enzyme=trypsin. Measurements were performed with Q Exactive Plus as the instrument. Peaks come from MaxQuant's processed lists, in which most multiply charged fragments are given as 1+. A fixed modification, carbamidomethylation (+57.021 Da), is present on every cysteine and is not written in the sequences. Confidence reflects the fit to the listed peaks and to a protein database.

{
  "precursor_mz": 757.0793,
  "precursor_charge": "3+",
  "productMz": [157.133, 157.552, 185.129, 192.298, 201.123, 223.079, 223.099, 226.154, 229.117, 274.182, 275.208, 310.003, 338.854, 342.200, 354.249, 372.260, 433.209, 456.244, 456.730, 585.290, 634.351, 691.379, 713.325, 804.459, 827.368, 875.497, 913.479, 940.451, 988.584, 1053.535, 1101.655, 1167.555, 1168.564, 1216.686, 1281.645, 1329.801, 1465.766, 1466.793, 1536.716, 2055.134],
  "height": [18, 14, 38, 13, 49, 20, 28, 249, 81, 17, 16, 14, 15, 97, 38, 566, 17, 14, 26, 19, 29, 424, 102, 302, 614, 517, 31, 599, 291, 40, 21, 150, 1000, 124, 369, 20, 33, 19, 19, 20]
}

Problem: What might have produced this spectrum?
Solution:
#1 RYTYENILDIIAIGFDPKK: 99%

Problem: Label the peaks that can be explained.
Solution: {"y2": 275.208, "y3": 372.260, "y5": 634.351, "y6": 691.379, "y7": 804.459, "y8": 875.497, "y9": 988.584, "y10": 1101.655, "y11": 1216.686, "b5": 713.325, "b6": 827.368, "b7": 940.451, "b8": 1053.535, "b9": 1168.564, "b10": 1281.645, "b12": 1465.766, "y3-H2O": 354.249, "internal IA-CO": 157.133, "internal IA": 185.129, "internal LD-CO": 201.123, "internal PK": 226.154, "internal LD": 229.117, "internal ILD": 342.200, "internal IGFD": 433.209, "internal NILD": 456.244}

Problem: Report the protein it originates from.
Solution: Tryptophan--tRNA ligase (trpS, A0A060HF15), residues 144 to 162.

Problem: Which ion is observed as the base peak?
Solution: The peak at m/z 1168.564 is assigned to b9, which represents the first 9 residues (RYTYENILD), charge 1+.

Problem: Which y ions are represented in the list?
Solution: y2, y3, y5, y6, y7, y8, y9, y10 and y11.

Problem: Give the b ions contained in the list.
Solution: b5, b6, b7, b8, b9, b10 and b12.